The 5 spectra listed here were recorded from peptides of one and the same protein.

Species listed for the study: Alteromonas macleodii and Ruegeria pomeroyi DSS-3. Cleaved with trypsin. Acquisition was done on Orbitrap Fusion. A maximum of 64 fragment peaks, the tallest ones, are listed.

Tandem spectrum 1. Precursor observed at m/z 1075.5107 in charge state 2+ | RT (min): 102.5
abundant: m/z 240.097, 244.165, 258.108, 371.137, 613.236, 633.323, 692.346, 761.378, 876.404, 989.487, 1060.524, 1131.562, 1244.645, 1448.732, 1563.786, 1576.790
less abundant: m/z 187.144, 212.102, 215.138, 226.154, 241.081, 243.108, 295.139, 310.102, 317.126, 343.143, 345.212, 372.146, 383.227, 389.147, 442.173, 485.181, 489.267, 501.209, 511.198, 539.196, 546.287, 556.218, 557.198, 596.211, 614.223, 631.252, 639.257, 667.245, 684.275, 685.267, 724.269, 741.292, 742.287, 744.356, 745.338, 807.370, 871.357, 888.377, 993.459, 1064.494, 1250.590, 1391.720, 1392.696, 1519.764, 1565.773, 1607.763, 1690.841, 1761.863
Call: EQMANGAGFIAALDQSGGSTPK [firm]
Peak annotations:
226.154 y2-H2O
240.097 b2-H2O
241.081 b2-NH3
243.108 internal-ANG
244.165 y2
258.108 b2
317.126 internal-MAN
345.212 y3
371.137 b3-H2O
389.147 b3
442.173 b4-H2O
489.267 y5
546.287 y6
556.218 b5-H2O
557.198 b5-NH3
613.236 b6-H2O
614.223 b6-NH3
631.252 b6
633.323 y7
684.275 b7-H2O
685.267 b7-NH3
741.292 b8-H2O
742.287 b8-NH3
744.356 y8-NH3
761.378 y8
876.404 y9
989.487 y10
1060.524 y11
1131.562 y12
1244.645 y13
1391.720 y14
1448.732 y15
1519.764 y16
1576.790 y17
1690.841 y18
1761.863 y19

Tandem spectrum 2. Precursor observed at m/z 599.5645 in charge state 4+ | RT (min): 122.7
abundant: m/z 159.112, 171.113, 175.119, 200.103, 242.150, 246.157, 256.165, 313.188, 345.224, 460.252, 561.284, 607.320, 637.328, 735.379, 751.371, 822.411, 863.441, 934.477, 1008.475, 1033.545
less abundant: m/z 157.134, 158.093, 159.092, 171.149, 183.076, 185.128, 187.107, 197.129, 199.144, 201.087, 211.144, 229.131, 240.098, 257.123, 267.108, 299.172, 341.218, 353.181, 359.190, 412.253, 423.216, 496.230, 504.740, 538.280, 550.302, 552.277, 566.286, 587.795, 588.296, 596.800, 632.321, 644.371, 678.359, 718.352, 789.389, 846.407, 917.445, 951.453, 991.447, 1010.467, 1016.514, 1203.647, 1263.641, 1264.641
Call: SVIHEANAEGIAAVVAQQFDVAR [firm]
Peak annotations:
157.134 internal-IA-CO
158.093 y1-NH3
159.112 a2
171.113 internal-GI
171.149 internal-VV-CO
175.119 y1
183.076 internal-EA-H2O
185.128 internal-IA
187.107 b2
199.144 internal-VV
200.103 internal-AQ
201.087 internal-EA
229.131 y2-NH3
242.150 internal-GIA
246.157 y2
256.165 internal-IAA
257.123 internal-QQ
267.108 internal-HE
299.172 internal-VAQ
313.188 internal-GIAA
341.218 internal-AAVV
345.224 y3
359.190 y6-H2O²⁺
423.216 y7-H2O²⁺
460.252 y4
496.230 b10-NH3²⁺
504.740 b10²⁺
552.277 b11-H2O²⁺
561.284 b11²⁺
587.795 b12-H2O²⁺
588.296 b12-NH3²⁺
596.800 b12²⁺
607.320 y5
632.321 b13²⁺
637.328 b6
718.352 y6-NH3
735.379 y6
751.371 b7
822.411 b8
846.407 y7-NH3
863.441 y7
917.445 y8-NH3
934.477 y8
951.453 b9
991.447 b10-NH3
1008.475 b10
1016.514 y9-NH3
1033.545 y9
1203.647 y11
1263.641 b13
1264.641 b13 13C

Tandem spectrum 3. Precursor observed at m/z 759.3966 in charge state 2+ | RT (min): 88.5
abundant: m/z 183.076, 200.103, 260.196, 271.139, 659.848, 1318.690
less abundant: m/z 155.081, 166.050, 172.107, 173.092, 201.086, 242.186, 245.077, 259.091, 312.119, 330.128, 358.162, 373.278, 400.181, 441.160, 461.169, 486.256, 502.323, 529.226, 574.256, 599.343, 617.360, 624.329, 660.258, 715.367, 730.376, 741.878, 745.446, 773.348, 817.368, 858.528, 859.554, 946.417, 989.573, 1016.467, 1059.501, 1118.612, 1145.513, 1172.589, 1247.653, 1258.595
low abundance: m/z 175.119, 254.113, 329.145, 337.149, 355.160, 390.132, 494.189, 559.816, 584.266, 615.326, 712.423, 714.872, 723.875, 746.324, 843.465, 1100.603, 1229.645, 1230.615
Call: AQAEEMLKDEILK [firm]
Peak annotations:
172.107 a2
173.092 internal-AE-CO
183.076 b2-NH3
200.103 b2
201.086 internal-AE
242.186 y2-H2O
245.077 internal-DE
254.113 b3-NH3
259.091 internal-EE
260.196 y2
271.139 b3
312.119 internal-AEE-H2O
329.145 internal-QAE
330.128 internal-AEE
358.162 internal-DEI
373.278 y3
390.132 internal-EEM
400.181 b4
461.169 internal-AEEM
486.256 internal-LKDE
502.323 y4
529.226 b5
599.343 y5-H2O
615.326 y10-H2O²⁺
624.329 y10²⁺
659.848 y11²⁺
660.258 b6
714.872 y12-H2O²⁺
715.367 y12-NH3²⁺
723.875 y12²⁺
745.446 y6
773.348 b7
858.528 y7
989.573 y8
1016.467 b9
1100.603 y9-H2O
1118.612 y9
1145.513 b10
1229.645 y10-H2O
1247.653 y10
1258.595 b11
1318.690 y11

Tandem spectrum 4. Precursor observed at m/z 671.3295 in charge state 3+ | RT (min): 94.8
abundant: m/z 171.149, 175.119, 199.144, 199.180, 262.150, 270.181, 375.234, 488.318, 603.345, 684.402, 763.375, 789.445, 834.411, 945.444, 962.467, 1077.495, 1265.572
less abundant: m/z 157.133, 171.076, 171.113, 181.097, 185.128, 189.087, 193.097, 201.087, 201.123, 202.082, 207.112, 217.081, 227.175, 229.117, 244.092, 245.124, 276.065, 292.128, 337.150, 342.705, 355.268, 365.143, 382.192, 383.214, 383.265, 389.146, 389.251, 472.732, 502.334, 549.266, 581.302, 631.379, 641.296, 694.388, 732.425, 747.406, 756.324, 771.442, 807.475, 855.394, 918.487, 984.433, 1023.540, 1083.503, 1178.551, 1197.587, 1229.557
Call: VVALSGGYSTDQAC(cam)DLLSR [firm]
Peak annotations:
157.133 internal-AL-CO
171.076 internal-ST-H2O
171.113 internal-VA
171.149 a2
175.119 y1
185.128 internal-AL
189.087 internal-ST
199.144 b2
201.123 internal-LS
202.082 internal-SGG
217.081 internal-TD
229.117 internal-DL
244.092 internal-DQ
245.124 y2-NH3
262.150 y2
270.181 b3
276.065 internal-C(cam)D
355.268 a4
365.143 internal-SGGY
375.234 y3
382.192 y6²⁺
383.265 b4
389.146 internal-C(cam)DL
472.732 y8-H2O²⁺
488.318 y4
603.345 y5
747.406 b8
763.375 y6
834.411 y7
945.444 y8-NH3
962.467 y8
1077.495 y9
1265.572 y11
Likely co-fragmented peptide: ILSGHSVLTDAEGTEITLR (3+, m/z 671.36): b2 227.175, y3 389.251, y4 502.334, y5 631.379, b7 694.388, y6 732.425, y7 789.445, b8 807.475, y8 918.487, b10 1023.540

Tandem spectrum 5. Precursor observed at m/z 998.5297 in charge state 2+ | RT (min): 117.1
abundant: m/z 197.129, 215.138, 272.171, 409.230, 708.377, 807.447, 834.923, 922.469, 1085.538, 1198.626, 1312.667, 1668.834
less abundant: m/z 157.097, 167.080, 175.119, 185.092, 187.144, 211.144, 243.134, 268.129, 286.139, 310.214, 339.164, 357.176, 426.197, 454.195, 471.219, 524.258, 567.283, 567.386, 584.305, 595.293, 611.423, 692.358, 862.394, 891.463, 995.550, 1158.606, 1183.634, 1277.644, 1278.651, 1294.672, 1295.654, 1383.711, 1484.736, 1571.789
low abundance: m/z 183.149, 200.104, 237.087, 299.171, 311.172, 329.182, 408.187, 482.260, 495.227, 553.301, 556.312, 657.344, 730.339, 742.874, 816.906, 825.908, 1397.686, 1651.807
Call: LTIPSTANLYDVLADHPR [firm]
Peak annotations:
157.097 internal-PS-CO
167.080 internal-PS-H2O
175.119 y1
183.149 internal-IP-CO
185.092 internal-PS
187.144 a2
197.129 b2-H2O
211.144 internal-IP
215.138 b2
268.129 internal-PST-H2O
272.171 y2
286.139 internal-PST
299.171 internal-ANL
310.214 b3-H2O
357.176 internal-PSTA
409.230 y3
471.219 internal-PSTAN
524.258 y4
584.305 internal-PSTANL
595.293 y5
692.358 y12²⁺
708.377 y6
742.874 y13²⁺
807.447 y7
825.908 y15-H2O²⁺
834.923 y15²⁺
891.463 y16²⁺
922.469 y8
1085.538 y9
1198.626 y10
1294.672 y11-H2O
1295.654 y11-NH3
1312.667 y11
1383.711 y12
1484.736 y13
1571.789 y14
1651.807 y15-NH3
1668.834 y15

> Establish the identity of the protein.
fructose-bisphosphate aldolase (fda, Q5LS70, Ruegeria pomeroyi).

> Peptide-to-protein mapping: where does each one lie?
EQMANGAGFIAALDQSGGSTPK (8-29), SVIHEANAEGIAAVVAQQFDVAR (141-163), AQAEEMLKDEILK (186-198), LTIPSTANLYDVLADHPR (213-230), VVALSGGYSTDQACDLLSR (234-252).

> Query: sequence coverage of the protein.
The protein has 293 residues and they cover 95 of them (32%).